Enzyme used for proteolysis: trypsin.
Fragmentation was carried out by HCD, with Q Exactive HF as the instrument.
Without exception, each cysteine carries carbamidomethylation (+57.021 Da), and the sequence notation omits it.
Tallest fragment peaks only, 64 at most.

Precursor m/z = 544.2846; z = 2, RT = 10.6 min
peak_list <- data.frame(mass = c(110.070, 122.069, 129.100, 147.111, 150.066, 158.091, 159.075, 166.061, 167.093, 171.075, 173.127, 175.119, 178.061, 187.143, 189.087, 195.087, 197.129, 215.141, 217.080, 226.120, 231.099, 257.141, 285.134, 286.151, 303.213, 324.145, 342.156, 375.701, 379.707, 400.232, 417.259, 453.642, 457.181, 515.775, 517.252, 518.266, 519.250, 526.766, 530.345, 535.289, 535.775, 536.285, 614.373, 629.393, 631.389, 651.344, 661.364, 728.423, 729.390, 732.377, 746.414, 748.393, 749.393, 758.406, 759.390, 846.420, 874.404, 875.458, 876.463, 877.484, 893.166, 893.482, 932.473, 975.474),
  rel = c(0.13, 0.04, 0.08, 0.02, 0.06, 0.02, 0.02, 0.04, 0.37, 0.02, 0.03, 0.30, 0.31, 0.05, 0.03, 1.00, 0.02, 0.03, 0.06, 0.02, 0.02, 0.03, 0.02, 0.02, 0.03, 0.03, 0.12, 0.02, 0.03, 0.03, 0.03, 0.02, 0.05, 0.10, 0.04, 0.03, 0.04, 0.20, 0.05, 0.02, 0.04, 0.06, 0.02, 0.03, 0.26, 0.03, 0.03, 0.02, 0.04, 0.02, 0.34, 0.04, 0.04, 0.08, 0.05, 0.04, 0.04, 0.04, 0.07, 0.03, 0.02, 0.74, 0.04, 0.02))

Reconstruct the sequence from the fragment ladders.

With a charge of 2+, the precursor at m/z 544.2846 amounts to 1086.555 Da as a neutral molecule.

y ladder, starting at 19.018 for water plus a proton, read from the C-terminus:
y1 175.119: +156.101 = R
y2 303.213: +128.094 = K
y3 417.259: +114.046 = N
y4 530.345: +113.086 = L/I
y5 631.389: +101.044 = T
y6 746.414: +115.025 = D
y7 893.482: +147.068 = F
From the last y ion up to MH+: 194.08 = a gap that could be G + H

The b-ion series, read from the N-terminus, with a start of 1.007 (one proton):
b2 195.087: +194.080 = a gap that could be G + H
b3 342.156: +147.069 = F
b4 457.181: +115.025 = D

Partial sequence: {194.080}FDTLNKR. Leu and Ile weigh the same, so both are written L.

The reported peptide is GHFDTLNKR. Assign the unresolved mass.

- GH: calculated 194.080, observed 194.080
Its calculated mass is 1086.557 Da, and the precursor gives 1086.555.

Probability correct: 99%
Interpreted peaks: 195.087 is b2+, 893.482 is y7+, 167.093 is a2+, 746.414 is y6+, 175.119 is y1+, 631.389 is y5+, 110.070 is H immonium, 342.156 is b3+, 515.775 is y8++, 876.463 is y7-NH3+, 217.080 is internal DT, 530.345 is y4+, 457.181 is b4+, 187.143 is internal TL-CO, 535.775 is parent-NH3++, 729.390 is y6-NH3+, 324.145 is b3-H2O+, 417.259 is y3+, 400.232 is y3-NH3+, 303.213 is y2+, 257.141 is internal HF-CO, 189.087 is internal DT-CO, 215.141 is internal TL, 158.091 is y1-NH3+, 285.134 is internal HF, 197.129 is internal TL-H2O